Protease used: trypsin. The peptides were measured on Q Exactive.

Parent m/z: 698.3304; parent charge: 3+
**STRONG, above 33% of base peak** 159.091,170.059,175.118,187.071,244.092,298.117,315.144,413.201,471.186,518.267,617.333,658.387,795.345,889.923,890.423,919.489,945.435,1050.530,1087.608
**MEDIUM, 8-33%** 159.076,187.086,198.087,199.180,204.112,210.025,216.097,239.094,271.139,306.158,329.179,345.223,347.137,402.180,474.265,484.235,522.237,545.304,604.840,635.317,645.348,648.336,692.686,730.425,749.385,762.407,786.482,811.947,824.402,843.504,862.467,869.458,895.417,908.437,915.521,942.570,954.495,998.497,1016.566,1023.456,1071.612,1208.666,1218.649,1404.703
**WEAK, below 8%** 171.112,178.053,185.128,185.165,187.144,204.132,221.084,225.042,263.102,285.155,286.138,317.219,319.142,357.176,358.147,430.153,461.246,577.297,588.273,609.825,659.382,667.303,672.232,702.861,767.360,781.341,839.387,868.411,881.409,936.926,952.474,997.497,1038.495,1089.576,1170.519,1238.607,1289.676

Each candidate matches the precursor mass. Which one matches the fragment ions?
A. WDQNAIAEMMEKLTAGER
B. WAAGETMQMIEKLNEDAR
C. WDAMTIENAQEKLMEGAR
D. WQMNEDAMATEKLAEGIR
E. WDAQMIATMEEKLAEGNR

Candidate D: WQMNEDAMATEKLAEGIR. A count of matched b and y ions gives 2 for A, 1 for B, 1 for C, 18 for D and 1 for E.

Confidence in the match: 0.99
Peak assignments:
Imm-W: 159.091
y10: 1087.608
y16 2+ 13C: 890.423
y16 2+: 889.923
b2-NH3: 298.117
b2: 315.144
y17-NH3 2+: 945.435
y6: 658.387
y1: 175.118
y5: 545.304
y15 2+: 824.402
y3: 345.223
y9: 1016.566
y12 2+: 645.348
y7: 786.482
y11: 1218.649
y8: 915.521
y4: 474.265
y13: 1404.703
y11 2+: 609.825
y13 2+: 702.861
y12: 1289.676
y16-NH3 2+: 881.409
internal NEDA: 430.153
Likely also present: DAGLDVSDIHEVILVGGQTR (3+, m/z 698.70): b2 187.071, b3 244.092, b4 357.176, y4 461.246, y5 518.267, y6 617.333, y8 843.504, y9 942.570, y10 1071.612, y11 1208.666